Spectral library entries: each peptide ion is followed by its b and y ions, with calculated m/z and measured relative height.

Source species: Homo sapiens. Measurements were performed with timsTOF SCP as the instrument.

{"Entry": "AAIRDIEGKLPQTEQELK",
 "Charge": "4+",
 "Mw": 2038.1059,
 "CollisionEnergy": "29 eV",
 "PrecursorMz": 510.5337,
 "msms": [[260.197,58,"y2"],[486.753,86,"y8++"],[517.298,39,"y4"],[527.294,47,"b5"],[534.314,71,"b10++"],[543.295,100,"y9++"],[640.378,31,"b6"],[646.341,25,"y5"],[700.375,53,"y12++"],[747.388,76,"y6"],[769.420,28,"b7"],[875.447,57,"y7"],[972.500,31,"y8"],[1067.621,75,"b10"]]}

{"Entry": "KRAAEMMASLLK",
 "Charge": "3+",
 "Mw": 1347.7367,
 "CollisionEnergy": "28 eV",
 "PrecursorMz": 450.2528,
 "msms": [[260.197,37,"y2"],[285.203,45,"b2"],[344.184,59,"b6++"],[356.240,55,"b3"],[427.278,45,"b4"],[460.313,52,"y4"],[488.739,100,"b9++"],[497.259,7,"y9++"],[531.350,64,"y5"],[556.320,62,"b5"],[610.828,25,"y11++"],[662.391,50,"y6"],[687.361,72,"b6"],[793.431,48,"y7"],[818.401,61,"b7"],[976.470,38,"b9"]]}

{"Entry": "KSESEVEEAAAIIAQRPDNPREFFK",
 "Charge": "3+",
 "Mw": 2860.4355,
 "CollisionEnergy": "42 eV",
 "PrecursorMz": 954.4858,
 "msms": [[345.177,52,"b3"],[441.250,87,"y3"],[561.251,97,"b5"],[575.288,8,"y9++"],[918.405,66,"b8"],[937.489,53,"y7"],[962.984,97,"b18++"],[1101.569,74,"y19++"],[1151.103,48,"y20++"],[1323.661,100,"y23++"]]}

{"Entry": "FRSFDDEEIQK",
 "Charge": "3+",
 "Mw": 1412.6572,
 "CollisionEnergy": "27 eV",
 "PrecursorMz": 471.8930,
 "msms": [[304.177,77,"b2"],[388.255,58,"y3"],[391.209,100,"b3"],[517.298,70,"y4"],[538.277,61,"b4"],[646.341,61,"y5"],[653.304,54,"b5"],[761.368,34,"y6"],[768.331,64,"b6"],[876.395,62,"y7"],[897.374,17,"b7"],[1026.416,73,"b8"]]}

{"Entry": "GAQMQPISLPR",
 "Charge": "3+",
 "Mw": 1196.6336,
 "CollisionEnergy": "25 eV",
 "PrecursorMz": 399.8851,
 "msms": [[272.172,52,"y2"],[385.256,50,"y3"],[472.288,100,"y4"],[516.224,35,"b5"],[585.372,41,"y5"],[613.276,40,"b6"],[726.360,60,"b7"]]}

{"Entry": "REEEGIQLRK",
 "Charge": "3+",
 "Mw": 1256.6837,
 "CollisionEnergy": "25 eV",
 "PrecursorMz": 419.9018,
 "msms": [[303.214,100,"y2"],[329.224,88,"y5++"],[357.735,54,"y6++"],[415.194,55,"b3"],[416.298,98,"y3"],[544.236,73,"b4"],[544.357,73,"y4"],[556.296,98,"b9++"],[601.258,65,"b5"],[714.342,41,"b6"],[842.400,83,"b7"],[955.484,68,"b8"]]}

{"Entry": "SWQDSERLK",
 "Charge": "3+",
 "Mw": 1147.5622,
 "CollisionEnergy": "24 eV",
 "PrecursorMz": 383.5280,
 "msms": [[274.119,79,"b2"],[416.298,79,"y3"],[531.272,66,"y8++"],[545.341,64,"y4"],[632.373,100,"y5"],[747.400,23,"y6"],[875.458,37,"y7"]]}